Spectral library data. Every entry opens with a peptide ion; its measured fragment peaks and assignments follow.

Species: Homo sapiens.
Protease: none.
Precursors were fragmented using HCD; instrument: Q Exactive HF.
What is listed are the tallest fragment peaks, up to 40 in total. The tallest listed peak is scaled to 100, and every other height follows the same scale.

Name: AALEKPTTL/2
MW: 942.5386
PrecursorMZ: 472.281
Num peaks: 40
70.07 18 imm P
72.08 27
74.06 7 imm T
84.05 5 imm E-H2O
84.08 38 imm K-NH3
86.10 100 imm L/I
102.06 7 imm E
110.07 7
115.09 44 a_2
120.08 4
129.10 61
132.10 30 y_1
136.08 5
143.08 36 b_2
157.13 11 AL-CO internal
173.09 5
173.13 9
185.13 6 AL internal
187.14 21
199.11 7 PT internal
201.12 5
211.14 5
212.69 7
212.71 6
215.14 15 y_2-H2O
226.16 5 KP internal
233.15 10 y_2
240.13 7
241.12 6
243.13 6 LE internal
256.17 6 b_3
372.71 9
422.24 5
431.25 23 y_4
457.78 8
559.35 11 y_5
600.34 4
670.38 6 y_6-H2O
688.39 12 y_6
801.47 6 y_7
Assignment confidence: secure, 99%

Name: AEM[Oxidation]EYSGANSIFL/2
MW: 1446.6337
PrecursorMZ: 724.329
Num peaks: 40
110.07 3
120.08 100 imm F
129.10 6
132.10 5 y_1
133.09 4
136.08 3 imm Y
167.06 3
173.09 3 a_2
173.13 4
184.07 4 NS-H2O internal
201.09 6 b_2
202.08 2 NS internal
213.21 11
219.13 2
221.08 4
233.17 6
239.09 3
259.08 2 EM[Oxidation]-H2O internal
261.16 4 y_2-H2O
269.16 2
277.09 9 EM[Oxidation] internal
279.17 52 y_2
299.06 14
302.17 4
330.14 2 SGAN internal
348.12 5 b_3
355.07 3
359.03 6
388.12 2
415.04 4
440.15 5 M[Oxidation]EY internal
477.17 5 b_4
519.70 6
528.70 4
640.23 4 b_5
727.26 2 b_6
784.28 3 b_7
855.32 4 b_8
1038.38 4 b_10-H2O
1056.39 5 b_10
Assignment confidence: secure, 99%

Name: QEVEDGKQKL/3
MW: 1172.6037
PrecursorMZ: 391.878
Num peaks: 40
84.05 61 imm E-H2O
84.08 48 imm K-NH3
86.10 81 imm L/I
101.07 11 a_1
102.06 26 imm E
110.07 8
115.09 10
129.07 10
129.10 100
132.10 27 y_1
149.02 23
154.09 11
167.08 9
180.09 12
183.11 14
186.12 10 GK internal
195.08 21
201.12 20 EV-CO internal
213.09 18
229.12 14 EV internal
235.98 12
239.15 9
240.10 16 b_2-H2O
240.13 11
241.08 17 b_2-NH3
262.01 17
278.68 8 y_5-NH3^2
287.19 47 y_5^2
320.69 13
339.17 10 b_3-H2O
344.70 11 y_6^2
371.23 9 y_3-NH3
385.87 11 prec-H2O^3
400.22 28 y_7-H2O^2
409.23 12 y_7^2
458.76 15 y_8^2
472.28 8
521.76 10 b_9^2
583.24 16 b_5-H2O
688.40 12 y_6
Assignment confidence: secure, 99%